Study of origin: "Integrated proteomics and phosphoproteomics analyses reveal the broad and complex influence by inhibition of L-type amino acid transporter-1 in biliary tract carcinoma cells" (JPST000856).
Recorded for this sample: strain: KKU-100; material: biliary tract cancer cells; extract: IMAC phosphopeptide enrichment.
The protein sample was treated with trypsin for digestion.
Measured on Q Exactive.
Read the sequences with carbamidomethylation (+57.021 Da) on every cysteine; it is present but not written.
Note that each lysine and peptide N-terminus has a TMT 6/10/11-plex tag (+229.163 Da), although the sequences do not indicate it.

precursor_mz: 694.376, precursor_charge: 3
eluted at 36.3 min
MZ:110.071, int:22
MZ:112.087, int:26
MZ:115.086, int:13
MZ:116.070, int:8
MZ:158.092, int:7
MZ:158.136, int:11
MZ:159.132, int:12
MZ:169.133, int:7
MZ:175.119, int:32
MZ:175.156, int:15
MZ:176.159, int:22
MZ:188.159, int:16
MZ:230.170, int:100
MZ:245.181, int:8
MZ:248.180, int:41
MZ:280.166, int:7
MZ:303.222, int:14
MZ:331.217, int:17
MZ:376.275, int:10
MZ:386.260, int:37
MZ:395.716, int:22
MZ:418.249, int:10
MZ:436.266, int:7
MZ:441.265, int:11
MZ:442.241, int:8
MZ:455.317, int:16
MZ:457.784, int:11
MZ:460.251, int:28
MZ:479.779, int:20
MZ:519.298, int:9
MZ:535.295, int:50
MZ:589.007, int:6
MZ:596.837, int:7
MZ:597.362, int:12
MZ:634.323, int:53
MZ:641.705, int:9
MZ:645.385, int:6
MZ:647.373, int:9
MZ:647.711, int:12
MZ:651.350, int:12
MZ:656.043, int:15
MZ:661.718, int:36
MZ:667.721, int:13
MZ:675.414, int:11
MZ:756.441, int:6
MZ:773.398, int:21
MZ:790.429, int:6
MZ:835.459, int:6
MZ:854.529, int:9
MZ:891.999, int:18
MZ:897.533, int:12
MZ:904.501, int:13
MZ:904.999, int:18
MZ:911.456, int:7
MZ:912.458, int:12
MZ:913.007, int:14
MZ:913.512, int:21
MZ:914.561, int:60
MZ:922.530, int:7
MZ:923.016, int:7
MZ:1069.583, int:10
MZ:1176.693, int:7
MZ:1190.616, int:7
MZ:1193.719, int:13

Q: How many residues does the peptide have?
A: 14 residues in total.

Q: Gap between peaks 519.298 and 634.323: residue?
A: The observed gap, 115.025, agrees with the residue mass of aspartate (D), 115.027.

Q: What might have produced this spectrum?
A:
  TSTDRPVT(ph)PKPTSR | 0.99

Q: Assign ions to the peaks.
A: imm(R-NH3) 112.087 | y1-NH3+ 158.092 | y1+ 175.119 | intact tag 230.170 | a1+ 303.222 | b1+ 331.217 | b5++ 395.716 | b2+ 418.249 | y4-H2O+ 442.241 | internal PK 455.317 | y6++ 457.784 | y4+ 460.251 | b3+ 519.298 | b8-H3PO4++ 535.295 | y9-H3PO4++ 597.362 | b4+ 634.323 | prec-H3PO4+++ 661.718 | y10-H3PO4++ 675.414 | b5-NH3+ 773.398 | b5+ 790.429 | y6-NH3+ 897.533 | y6+ 914.561 | b8-H3PO4+ 1069.583 | y9-H3PO4+ 1193.719

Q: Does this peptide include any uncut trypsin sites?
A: Zero missed sites.

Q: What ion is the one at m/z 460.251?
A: Ion y4+ is the peak at m/z 460.251: the last 4 residues (PTSR), charge 1+.